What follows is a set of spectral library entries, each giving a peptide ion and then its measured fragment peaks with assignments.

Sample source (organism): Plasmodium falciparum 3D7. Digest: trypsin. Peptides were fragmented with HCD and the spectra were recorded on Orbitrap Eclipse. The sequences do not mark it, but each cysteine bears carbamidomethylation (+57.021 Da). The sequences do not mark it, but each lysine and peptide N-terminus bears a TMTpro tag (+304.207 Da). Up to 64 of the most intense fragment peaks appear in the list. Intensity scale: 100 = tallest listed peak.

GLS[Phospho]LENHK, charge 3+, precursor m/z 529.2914
110.0712 72 Imm-H
110.0964 4
155.1178 4
156.0767 6
179.0925 5
181.5871 5
190.0608 4
207.0875 5
224.1140 6 internal-NH-CO
230.1700 13
232.1766 5
235.0824 9
252.1088 10 internal-NH
268.2018 4
294.6931 45 y2++
305.2144 32 tag ion
315.2191 70
329.2165 4
334.6880 24
343.2016 10 y3-NH3++
351.7147 13 y3++
362.2360 23 b1+
388.2881 25
407.2310 4 y4-H2O++
447.3254 9 a2+
451.3204 100 y1+
461.3046 6
475.3204 20 b2+
490.9578 21
496.6325 25 prec-H3PO4+++
496.7784 6
519.2893 4 b7-H3PO4++
519.7844 5
544.3422 26 b3-H3PO4+
562.3528 6
588.3798 29 y2+
592.3418 4
629.4312 24
649.8649 4
655.3669 7
655.8657 8
657.4260 31 b4-H3PO4+
658.3743 10
663.8789 10
664.3780 12
666.8857 14
685.3962 5 y3-NH3+
702.4229 12 y3+
758.4738 10
786.4691 38 b5-H3PO4+
803.4948 7
804.4824 4
814.4417 4 y4-NH3+
831.4656 6 y4+
872.5166 8
900.5115 40 b6-H3PO4+
1148.5873 4
1160.6228 6
1165.6106 6
1167.6093 4
1169.6110 5
1173.6332 5
1177.6481 8
1179.6450 5
Est. probability: 99%

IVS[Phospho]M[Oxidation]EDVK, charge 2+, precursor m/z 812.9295
110.0713 22
136.0755 7
173.1495 5
181.5849 75
201.1230 4
230.0770 4
230.1701 30
232.1767 9
233.1800 12
248.1938 6
305.2144 53 tag ion
345.1034 4
388.2880 19
390.3040 38 a1+
400.7387 4
418.2990 69 b1+
420.2422 6
434.2580 10
451.3204 55 y1+
489.3729 5 a2+
496.2037 4
496.7806 4
517.3682 23 b2+
520.3053 4
548.3005 31
550.3887 42 y2+
580.3643 6
586.3891 15 b3-H3PO4+
647.3686 9
665.4155 11 y3+
688.9232 8
722.9385 4
731.9426 100
733.4212 4 b4-H3PO4+
740.9483 18
761.4124 15
763.9414 32 prec-H3PO4++
772.9492 9
781.4344 5
794.4606 8 y4+
877.4969 8 y5-CH4SO+
913.4958 20
931.5039 10
946.5161 10
974.5126 4
977.4930 9 b6-H3PO4+
1010.5110 4 y6-H3PO4+
1012.5632 9
1045.5845 20
1158.6688 8
1230.7039 5
1233.7140 5
1300.7479 10
1301.7422 19
1302.7391 20
1305.7494 19
1306.7539 23
1307.7579 26
1320.7494 4
1326.7826 5
1364.7400 5
1366.7415 8
1369.7472 6
1371.7516 9
Est. probability: 99%

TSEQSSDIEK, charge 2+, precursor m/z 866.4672
173.1496 6
178.1664 5
181.5835 20
230.1702 67
232.1769 13
233.1803 23
233.1872 5
248.1942 6
305.2147 57 tag ion
323.2253 7
345.1403 5 internal-SEQ
348.2571 7
362.2366 11
378.2682 10 a1+
388.2889 21
400.1467 5
406.2626 47 b1+
419.2587 6
440.2850 5
451.3210 80 y1+
465.3002 6 a2+
468.2787 6
493.2949 22 b2+
562.3538 8 y2-H2O+
580.3635 42 y2+
594.3427 16 a3+
622.3375 45 b3+
639.3653 7
693.4479 51 y3+
722.4020 12 a4+
750.3961 43 b4+
808.4758 13 y4+
809.4335 8 a5+
817.4278 7
819.4191 5 b5-H2O+
826.4314 5
837.4280 22 b5+
857.4615 8 prec-H2O++
895.5060 21 y5+
906.4503 8 b6-H2O+
924.4594 11 b6+
982.5381 25 y6+
1021.4762 9 b7-H2O+
1022.4636 6 b7-NH3+
1039.4866 100 b7+
1093.5725 6 y7-NH3+
1110.5956 10 y7+
1124.5752 6 a8+
1152.5709 21 b8+
1239.6373 7 y8+
1281.6122 30 b9+
1299.6218 6
1326.6697 7 y9+
1427.7164 10
1502.7596 7
1553.7712 10
1557.7848 7
1558.7914 8
1569.7957 7
1570.7888 30
1571.7877 35
1574.7991 21
1575.8018 27
1576.8032 31
Est. probability: 99%

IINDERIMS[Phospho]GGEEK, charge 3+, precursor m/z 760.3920
110.0712 15
136.0755 26
181.5813 29
181.5882 20
230.1698 33
232.1766 6
233.1800 11
248.1937 7
252.1088 10
305.2141 37 tag ion
388.2880 14
390.3037 17 a1+
418.2985 41 b1+
419.2576 6
451.3201 49 y1+
523.3017 12 b6++
523.8033 15 b6++ M+1
531.3836 13 b2+
562.3521 6 y2-H2O+
580.3629 36 y2+
642.2629 7
645.4271 8 b3+
645.8644 7
647.3536 6
679.8745 9 b9-H3PO4++
680.3758 13 b9-H3PO4++ M+1
693.4472 18
702.8683 7
711.3724 27 y10-H3PO4++
711.8739 47 y10-H3PO4++ M+1
720.8792 12
722.3981 9
725.3000 22
727.7332 20 prec-H3PO4+++
728.0672 100
734.0704 29
766.4264 6 y4+
823.4482 16 y5+
875.4480 7
882.9510 9
889.4945 6 b5+
892.4725 7 y6-H3PO4+
1002.5185 12
1005.0231 12
1010.5328 17
1011.0299 47
1011.5284 64
1020.5349 10
1023.0431 11
1023.5281 10
1024.5145 9
1029.5728 7
1260.6050 7
1261.6027 9
1262.6031 11
1264.6112 10
1266.6157 10
1267.6201 12
1796.8938 6
1843.8911 6
1858.9135 8
1859.9114 13
1865.9274 8
1870.9357 10
Est. probability: 99%

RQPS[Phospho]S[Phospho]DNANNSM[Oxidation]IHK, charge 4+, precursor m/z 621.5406
110.0712 48 Imm-H
156.0766 8
181.5813 10
181.5882 7
230.1700 10
231.1613 12 b1++
281.1933 9
294.6932 70 y2++
305.2144 20 tag ion
351.2357 11 y3++
378.2282 19 b4-H3PO4++
388.2882 19
412.7388 16
434.2595 6
444.2896 8
451.3205 100 y1+
461.3155 9 b1+
470.2525 27
479.2578 8
519.2409 6 b6-H3PO4++
527.2741 12
548.3115 5
548.7955 6
552.0503 7
552.2986 6
556.5529 16
556.8032 19
561.0554 9
561.3065 12
562.7932 13
572.3484 13 b2-NH3+
572.5522 10
572.8031 12
576.2623 7 b7-H3PO4++
577.0543 7
577.3054 8
581.0475 8
581.2977 7
588.3798 89 y2+
605.8166 5
611.7812 7 b8-H3PO4++
619.8143 21
625.2507 7 b7++
628.8203 8
668.3244 5
668.8035 15 b9-H3PO4++
676.8359 21
684.3555 6
685.8419 6
688.3568 10
701.4641 18 y3+
706.3547 8
711.3483 17
711.6949 6
717.7932 7 b9++
720.3517 22
725.8237 9 b10-H3PO4++
729.3587 7
752.8656 10
760.3351 10
761.8705 17
784.5010 7 y4-CH4SO+
793.8699 11
818.4118 7
Est. probability: 99%

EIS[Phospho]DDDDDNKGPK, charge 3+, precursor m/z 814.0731
110.0713 39
136.0757 9
173.1497 7
179.1697 10
181.5795 21
181.5863 100
230.1702 76
232.1769 16
233.1803 26
248.1943 8
305.2146 66 tag ion
388.2889 36
406.2632 14 a1+
434.2578 87 b1+
451.3204 36 y1+
519.3514 10 y4++
547.3442 20 b2+
548.3741 50 y2+
565.3634 8
576.3738 19 y5++
605.3952 62 y3+
616.3640 12 b3-H3PO4+
633.8864 10 y6++
634.3880 15 y6++ M+1
691.4023 11 y7++
731.3909 21 b4-H3PO4+
748.9139 12 y8++
776.0816 8
781.7505 75
787.7526 26
806.9294 15
846.4154 20 b5-H3PO4+
865.4344 11
869.9302 7
878.7079 6
898.4380 17
955.4915 8
961.4448 10 b6-H3PO4+
991.6078 10
992.6079 12
994.6135 8
996.6210 8
1043.4060 7
1057.5392 7
1076.4749 10 b7-H3PO4+
1077.4750 16
1082.5452 15
1085.0505 9
1085.5474 14
1086.0509 23
1090.0087 7
1091.0571 21
1091.5541 34
1092.0520 56
1094.5604 45
1101.5544 8
1102.5585 8
1106.6340 7
1112.6520 6
1191.5000 19 b8-H3PO4+
1305.5387 8 b9-H3PO4+
1341.6925 9
1754.8469 7
1907.9132 7
Est. probability: 99%